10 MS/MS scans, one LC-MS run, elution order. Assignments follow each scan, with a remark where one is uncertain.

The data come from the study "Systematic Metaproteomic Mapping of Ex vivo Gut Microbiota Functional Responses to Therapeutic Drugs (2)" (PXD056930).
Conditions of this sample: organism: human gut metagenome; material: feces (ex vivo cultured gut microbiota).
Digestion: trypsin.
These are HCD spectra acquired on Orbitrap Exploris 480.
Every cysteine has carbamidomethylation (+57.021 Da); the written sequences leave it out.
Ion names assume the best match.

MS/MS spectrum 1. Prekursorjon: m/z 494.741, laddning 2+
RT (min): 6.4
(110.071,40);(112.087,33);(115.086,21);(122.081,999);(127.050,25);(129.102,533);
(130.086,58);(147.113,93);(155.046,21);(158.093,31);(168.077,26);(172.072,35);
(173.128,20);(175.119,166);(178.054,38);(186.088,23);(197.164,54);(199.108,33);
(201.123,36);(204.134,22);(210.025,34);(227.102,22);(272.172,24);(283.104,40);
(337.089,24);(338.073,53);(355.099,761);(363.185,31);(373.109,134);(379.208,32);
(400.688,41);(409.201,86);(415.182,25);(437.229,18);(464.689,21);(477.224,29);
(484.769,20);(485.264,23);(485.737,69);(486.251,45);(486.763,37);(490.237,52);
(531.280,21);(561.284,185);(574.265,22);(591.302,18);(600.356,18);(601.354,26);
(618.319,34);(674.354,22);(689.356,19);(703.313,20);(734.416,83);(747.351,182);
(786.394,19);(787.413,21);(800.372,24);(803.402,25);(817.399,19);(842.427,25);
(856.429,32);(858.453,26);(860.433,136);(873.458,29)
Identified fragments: no assignments
Proposed peptides: unassigned

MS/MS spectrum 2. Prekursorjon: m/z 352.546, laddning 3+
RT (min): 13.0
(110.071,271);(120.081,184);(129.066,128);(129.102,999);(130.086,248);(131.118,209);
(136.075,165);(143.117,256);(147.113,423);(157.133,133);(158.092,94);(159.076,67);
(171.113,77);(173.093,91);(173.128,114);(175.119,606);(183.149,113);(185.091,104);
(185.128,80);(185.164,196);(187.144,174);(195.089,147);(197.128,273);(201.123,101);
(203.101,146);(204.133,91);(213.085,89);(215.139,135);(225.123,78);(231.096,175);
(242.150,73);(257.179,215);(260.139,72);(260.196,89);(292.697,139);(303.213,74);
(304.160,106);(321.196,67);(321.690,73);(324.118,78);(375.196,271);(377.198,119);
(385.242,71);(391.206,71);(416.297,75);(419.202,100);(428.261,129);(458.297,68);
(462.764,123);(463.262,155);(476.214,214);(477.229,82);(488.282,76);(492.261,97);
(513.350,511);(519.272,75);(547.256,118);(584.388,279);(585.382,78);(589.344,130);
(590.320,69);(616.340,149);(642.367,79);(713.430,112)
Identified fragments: 175.119 y1 | 303.213 y2 | 416.297 y3 | 513.350 y4 | 257.179 y4^2 | 584.388 y5 | 292.697 y5^2 | 713.430 y6 | 242.150 b2 | 158.092 y1-17 | 462.764 y8-18^2 | 463.262 y8-17^2 | 225.123 b2-17
Proposed peptides:
1. LQTEAPLKR: 99%

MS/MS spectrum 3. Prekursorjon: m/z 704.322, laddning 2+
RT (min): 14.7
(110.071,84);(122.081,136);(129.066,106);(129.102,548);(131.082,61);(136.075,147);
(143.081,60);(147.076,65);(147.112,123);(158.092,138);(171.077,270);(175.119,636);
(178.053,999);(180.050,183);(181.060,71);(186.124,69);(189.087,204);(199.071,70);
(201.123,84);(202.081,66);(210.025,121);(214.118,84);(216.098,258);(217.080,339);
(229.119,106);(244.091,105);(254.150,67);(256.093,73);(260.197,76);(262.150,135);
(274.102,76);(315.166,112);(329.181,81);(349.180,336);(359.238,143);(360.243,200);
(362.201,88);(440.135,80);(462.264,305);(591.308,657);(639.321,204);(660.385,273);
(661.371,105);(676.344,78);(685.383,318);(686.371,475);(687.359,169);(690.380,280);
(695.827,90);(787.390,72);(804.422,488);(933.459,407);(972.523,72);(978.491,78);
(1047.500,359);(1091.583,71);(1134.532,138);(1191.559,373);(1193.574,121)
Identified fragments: 175.119 y1 | 262.150 y2 | 349.180 y3 | 462.264 y4 | 591.308 y5 | 690.380 y6 | 804.422 y7 | 933.459 y8 | 1047.500 y9 | 1134.532 y10 | 1191.559 y11 | 217.080 b2 | 274.102 b3 | 158.092 y1-17 | 787.390 y7-17 | 199.071 b2-18 | 256.093 b3-18 | 189.087 a2 | 186.124 int(NV-28) | 201.123 int(LS) | 202.081 int(SN) | 214.118 int(NV) | 216.098 int(NE-28) | 229.119 int(VE) | 244.091 int(NE)
Proposed peptides:
1. TDGSNENVELSSR: 99%

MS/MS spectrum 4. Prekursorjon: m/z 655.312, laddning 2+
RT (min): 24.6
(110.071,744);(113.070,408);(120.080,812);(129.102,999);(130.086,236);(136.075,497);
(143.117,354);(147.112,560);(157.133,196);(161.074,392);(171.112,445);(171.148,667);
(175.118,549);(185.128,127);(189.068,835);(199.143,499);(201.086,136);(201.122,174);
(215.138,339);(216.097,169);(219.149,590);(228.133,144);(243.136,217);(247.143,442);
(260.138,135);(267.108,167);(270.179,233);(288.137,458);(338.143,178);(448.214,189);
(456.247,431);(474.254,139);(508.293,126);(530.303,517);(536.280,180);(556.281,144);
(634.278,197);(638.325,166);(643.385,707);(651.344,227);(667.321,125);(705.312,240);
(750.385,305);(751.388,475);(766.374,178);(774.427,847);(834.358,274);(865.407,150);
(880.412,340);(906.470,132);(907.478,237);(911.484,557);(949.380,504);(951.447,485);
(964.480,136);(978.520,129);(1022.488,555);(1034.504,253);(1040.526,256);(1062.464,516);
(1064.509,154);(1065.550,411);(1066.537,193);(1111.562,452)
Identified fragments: 175.118 y1 | 448.214 y4 | 634.278 y6 | 705.312 y7 | 834.358 y8 | 949.380 y9 | 1062.464 y10 | 247.143 b2 | 219.149 a2 | 120.080 immonium F
Proposed peptides:
1. VFLDEAADEGSR as its M+1 isotope: 99%

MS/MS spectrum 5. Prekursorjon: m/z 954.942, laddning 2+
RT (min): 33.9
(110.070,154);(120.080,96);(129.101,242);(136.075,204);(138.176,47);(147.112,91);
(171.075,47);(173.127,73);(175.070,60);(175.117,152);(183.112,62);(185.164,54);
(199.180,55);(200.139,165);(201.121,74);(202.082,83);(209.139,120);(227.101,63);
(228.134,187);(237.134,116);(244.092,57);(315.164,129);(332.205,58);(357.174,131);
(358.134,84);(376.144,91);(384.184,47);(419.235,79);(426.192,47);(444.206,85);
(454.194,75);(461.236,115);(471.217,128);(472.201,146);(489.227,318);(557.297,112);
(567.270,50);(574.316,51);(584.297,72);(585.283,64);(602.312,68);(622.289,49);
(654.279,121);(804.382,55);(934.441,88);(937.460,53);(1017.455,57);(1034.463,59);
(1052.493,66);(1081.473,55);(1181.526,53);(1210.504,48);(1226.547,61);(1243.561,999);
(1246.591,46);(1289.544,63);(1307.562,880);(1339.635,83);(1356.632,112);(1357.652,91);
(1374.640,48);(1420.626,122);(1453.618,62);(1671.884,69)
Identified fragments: 175.117 y1 | 1034.463 y8 | 1181.526 y9 | 1453.618 y12 | 228.134 b2 | 357.174 b3 | 200.139 a2 | 120.080 immonium F
Proposed peptides:
1. NIEVNGTFDECQDIVR: 85%

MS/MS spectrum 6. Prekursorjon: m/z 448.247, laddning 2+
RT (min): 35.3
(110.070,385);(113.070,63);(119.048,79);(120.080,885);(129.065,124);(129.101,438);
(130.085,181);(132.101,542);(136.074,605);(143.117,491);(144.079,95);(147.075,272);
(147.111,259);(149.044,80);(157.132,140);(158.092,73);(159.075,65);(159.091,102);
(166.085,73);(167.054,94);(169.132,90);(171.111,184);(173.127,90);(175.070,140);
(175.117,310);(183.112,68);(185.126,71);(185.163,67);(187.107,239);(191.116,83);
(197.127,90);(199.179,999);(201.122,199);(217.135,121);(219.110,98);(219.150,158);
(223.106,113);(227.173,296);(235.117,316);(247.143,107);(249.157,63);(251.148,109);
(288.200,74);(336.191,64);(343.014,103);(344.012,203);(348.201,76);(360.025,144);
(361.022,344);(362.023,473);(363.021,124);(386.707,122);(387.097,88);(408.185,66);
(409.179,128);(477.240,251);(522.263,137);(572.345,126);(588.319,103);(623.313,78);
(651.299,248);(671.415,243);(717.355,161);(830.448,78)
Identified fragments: 132.101 y1 | 175.070 b2 | 409.179 b4 | 522.263 b5 | 651.299 b6 | 227.173 y2-18 | 147.075 a2 | 623.313 a6 | 110.070 immonium H
Proposed peptides:
1. SSPHLELL: 70%

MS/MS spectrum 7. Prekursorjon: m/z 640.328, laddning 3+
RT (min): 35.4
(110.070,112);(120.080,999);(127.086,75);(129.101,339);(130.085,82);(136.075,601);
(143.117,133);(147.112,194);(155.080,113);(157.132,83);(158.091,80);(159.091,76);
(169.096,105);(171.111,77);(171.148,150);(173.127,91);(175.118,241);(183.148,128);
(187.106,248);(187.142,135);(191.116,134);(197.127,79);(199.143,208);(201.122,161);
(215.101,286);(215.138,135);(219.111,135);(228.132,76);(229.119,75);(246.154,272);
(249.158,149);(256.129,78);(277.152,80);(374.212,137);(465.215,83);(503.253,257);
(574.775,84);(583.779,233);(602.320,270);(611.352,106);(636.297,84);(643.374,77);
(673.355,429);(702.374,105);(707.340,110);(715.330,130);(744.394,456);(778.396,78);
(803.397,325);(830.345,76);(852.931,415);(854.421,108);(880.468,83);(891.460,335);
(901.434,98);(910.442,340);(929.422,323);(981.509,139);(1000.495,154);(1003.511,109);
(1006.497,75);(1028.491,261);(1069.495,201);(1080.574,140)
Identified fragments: 175.118 y1 | 246.154 y2 | 374.212 y3 | 503.253 y4 | 602.320 y5 | 673.355 y6 | 744.394 y7 | 891.460 y8 | 702.374 y12^2 | 803.397 y14^2 | 852.931 y15^2 | 910.442 y16^2 | 215.101 b2 | 929.422 b8 | 465.215 b8^2 | 1028.491 b9 | 158.091 y1-17 | 901.434 y16-18^2 | 187.106 a2 | 1000.495 a9 | 143.117 int(AV-28) | 171.111 int(AV) | 191.116 int(FA-28) | 219.111 int(FA) | 228.132 int(QV) | 120.080 immonium F
Proposed peptides:
1. VDVSDRD(+14.02)QVFAAVEQAR: 55%
2. VDVSDR(+14.02)DQVFAAVEQAR: 20%
3. VDVSD(+14.02)RDQVFAAVEQAR: 10%

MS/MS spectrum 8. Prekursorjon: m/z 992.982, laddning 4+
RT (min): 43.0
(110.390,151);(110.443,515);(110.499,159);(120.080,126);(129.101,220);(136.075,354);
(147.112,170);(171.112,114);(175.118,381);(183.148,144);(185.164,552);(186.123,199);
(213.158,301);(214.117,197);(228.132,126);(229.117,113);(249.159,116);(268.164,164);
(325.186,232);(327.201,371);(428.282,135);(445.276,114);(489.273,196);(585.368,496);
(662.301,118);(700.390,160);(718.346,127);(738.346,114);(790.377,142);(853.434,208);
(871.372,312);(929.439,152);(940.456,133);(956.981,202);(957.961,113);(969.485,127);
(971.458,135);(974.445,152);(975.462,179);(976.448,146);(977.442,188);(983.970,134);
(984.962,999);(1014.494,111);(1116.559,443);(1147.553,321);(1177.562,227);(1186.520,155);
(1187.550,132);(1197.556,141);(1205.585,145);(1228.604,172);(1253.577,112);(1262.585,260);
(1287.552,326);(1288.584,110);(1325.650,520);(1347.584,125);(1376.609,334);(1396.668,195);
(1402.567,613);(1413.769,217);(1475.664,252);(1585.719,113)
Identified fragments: 175.118 y1 | 489.273 y4 | 718.346 y6 | 977.442 y8 | 1147.553 y10 | 1262.585 y11 | 1376.609 y12 | 1475.664 y13 | 738.346 y13^2 | 956.981 y17^2 | 1205.585 y23^2 | 213.158 b2 | 327.201 b3 | 969.485 b8 | 1186.520 b10 | 1396.668 b12 | 185.164 a2 | 268.164 int(GPI) | 325.186 int(NPL) | 136.075 immonium Y
Proposed peptides:
1. IVNVDQYHCGPIYGPTGANPLNIVNN(+0.98)GICVNDKGER: 85%

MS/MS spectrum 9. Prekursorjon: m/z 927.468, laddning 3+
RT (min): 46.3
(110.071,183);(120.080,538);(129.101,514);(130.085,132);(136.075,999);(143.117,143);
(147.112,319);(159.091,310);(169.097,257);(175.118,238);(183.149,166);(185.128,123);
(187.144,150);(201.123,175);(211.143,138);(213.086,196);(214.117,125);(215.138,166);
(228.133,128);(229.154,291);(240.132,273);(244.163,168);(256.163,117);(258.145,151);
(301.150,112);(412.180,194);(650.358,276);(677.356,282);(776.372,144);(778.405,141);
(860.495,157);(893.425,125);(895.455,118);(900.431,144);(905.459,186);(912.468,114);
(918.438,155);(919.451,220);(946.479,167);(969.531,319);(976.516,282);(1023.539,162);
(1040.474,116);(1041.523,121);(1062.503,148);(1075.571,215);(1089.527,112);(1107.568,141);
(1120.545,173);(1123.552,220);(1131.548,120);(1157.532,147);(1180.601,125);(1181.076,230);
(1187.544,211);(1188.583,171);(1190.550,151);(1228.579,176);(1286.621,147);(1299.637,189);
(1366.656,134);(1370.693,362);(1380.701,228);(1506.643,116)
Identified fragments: 147.112 y1 | 677.356 y6 | 778.405 y7 | 893.425 y8 | 1040.474 y9 | 1187.544 y10 | 1286.621 y11 | 969.531 b9 | 1380.701 b13 | 129.101 y1-18 | 130.085 y1-17 | 1120.545 b21-17^2 | 256.163 int(GVV) | 412.180 int(PDAQ) | 120.080 immonium F
Proposed peptides:
1. DRVLGVVTEPDAQIVFM(+15.99)DTPGFQTK as its M+1 isotope: 90%

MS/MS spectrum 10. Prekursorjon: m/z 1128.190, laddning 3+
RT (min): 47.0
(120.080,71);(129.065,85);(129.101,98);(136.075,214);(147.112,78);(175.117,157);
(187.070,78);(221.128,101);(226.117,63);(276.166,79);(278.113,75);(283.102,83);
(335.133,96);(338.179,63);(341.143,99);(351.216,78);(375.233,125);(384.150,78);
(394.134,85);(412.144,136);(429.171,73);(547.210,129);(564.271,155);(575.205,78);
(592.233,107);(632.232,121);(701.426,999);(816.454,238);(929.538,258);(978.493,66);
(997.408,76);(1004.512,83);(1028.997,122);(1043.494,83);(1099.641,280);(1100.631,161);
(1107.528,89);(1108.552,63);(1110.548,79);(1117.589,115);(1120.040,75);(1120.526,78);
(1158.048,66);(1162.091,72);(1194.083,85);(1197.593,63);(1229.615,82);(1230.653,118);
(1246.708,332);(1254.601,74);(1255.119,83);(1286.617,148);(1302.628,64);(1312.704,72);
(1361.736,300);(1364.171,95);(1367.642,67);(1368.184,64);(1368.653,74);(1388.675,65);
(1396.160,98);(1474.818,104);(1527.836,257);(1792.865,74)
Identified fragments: no assignments
Proposed peptides: unknown